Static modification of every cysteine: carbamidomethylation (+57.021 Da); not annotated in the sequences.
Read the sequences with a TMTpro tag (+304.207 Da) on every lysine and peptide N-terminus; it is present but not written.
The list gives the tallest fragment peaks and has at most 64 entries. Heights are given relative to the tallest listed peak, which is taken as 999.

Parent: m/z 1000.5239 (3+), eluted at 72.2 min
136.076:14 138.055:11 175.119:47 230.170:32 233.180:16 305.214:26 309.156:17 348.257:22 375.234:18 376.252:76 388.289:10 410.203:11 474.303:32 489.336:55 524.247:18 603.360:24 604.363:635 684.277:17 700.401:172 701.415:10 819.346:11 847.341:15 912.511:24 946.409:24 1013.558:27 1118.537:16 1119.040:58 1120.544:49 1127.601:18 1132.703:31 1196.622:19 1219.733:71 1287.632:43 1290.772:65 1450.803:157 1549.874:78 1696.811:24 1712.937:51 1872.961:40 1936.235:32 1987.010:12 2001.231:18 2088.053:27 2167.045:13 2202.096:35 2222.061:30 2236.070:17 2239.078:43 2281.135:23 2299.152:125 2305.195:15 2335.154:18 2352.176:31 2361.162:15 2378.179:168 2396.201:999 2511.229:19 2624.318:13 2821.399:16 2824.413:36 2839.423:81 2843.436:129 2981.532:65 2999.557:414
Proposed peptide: ALDPPNTNCYVCASKPEVTVR (confidence 0.99)
Molecular formula: C117[13C]14H213N31[15N]4O40S2 | Monoisotopic mass: 2998.5502 Da | Precursor error: -0.1 ppm | Explained intensity: 81% | Backbone bonds with an ion: 18 of 20 | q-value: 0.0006 | From protein: SUMO-activating enzyme subunit 2 (Uba2, B1WC32) | Position in protein: 432-452 | Observed mass: 2998.550 Da | Specificity: one end was not made by the enzyme
Fragment matches:
136.076: imm Y
175.119: y1
305.214: tag ion
309.156: internal PPN
348.257: a1
375.234: y3
376.252: b1
410.203: internal PPNT
474.303: y4
489.336: b2
524.247: internal PPNTN
604.363: b3
684.277: internal PPNTNC
700.401: y6
701.415: b4
912.511: b6
1013.558: b7
1127.601: b8
1132.703: y7
1219.733: y8
1287.632: b9
1290.772: y9
1450.803: y10
1549.874: y11
1712.937: y12
1872.961: y13
1987.010: y14
2088.053: y15
2202.096: y16
2281.135: y17-H2O
2299.152: y17
2378.179: y18-H2O
2396.201: y18
2511.229: y19
2624.318: y20
2999.557: parent

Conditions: Taxonomy: Rattus norvegicus. Cleavage enzyme: trypsin. Recorded on Q Exactive HF.